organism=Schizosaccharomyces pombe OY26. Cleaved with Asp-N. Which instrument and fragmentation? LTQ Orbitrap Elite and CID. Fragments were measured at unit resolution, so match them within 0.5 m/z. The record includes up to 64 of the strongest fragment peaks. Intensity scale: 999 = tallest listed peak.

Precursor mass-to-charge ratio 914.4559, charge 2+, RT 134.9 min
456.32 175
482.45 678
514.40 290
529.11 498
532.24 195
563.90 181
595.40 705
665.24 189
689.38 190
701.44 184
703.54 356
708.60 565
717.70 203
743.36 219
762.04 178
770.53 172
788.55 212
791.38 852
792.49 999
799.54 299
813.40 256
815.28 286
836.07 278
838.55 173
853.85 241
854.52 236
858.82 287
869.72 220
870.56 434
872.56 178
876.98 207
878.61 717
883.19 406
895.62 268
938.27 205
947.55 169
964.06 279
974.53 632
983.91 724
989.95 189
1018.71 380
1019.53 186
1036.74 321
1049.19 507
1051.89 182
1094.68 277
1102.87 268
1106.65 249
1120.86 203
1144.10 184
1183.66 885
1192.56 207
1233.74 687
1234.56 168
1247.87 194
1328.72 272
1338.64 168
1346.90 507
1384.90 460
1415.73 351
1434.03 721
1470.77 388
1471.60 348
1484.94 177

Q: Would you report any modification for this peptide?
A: No.

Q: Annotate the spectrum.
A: 482.45: y(5) | 595.40: y(6) | 708.60: y(7) | 1036.74: y(10) | 1183.66: y(11) | 1470.77: y(14) | 532.24: b(5) | 792.49: b(7) | 1120.86: b(10) | 1233.74: b(11) | 1346.90: b(12) | 1434.03: b(13) | 514.40: b(5)-H2O | 1328.72: b(12)-H2O | 1234.56: b(11) iso1 | 1471.60: y(14) iso1

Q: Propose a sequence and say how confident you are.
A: DEISSLFQSLILSSMSA
Conf.: 99%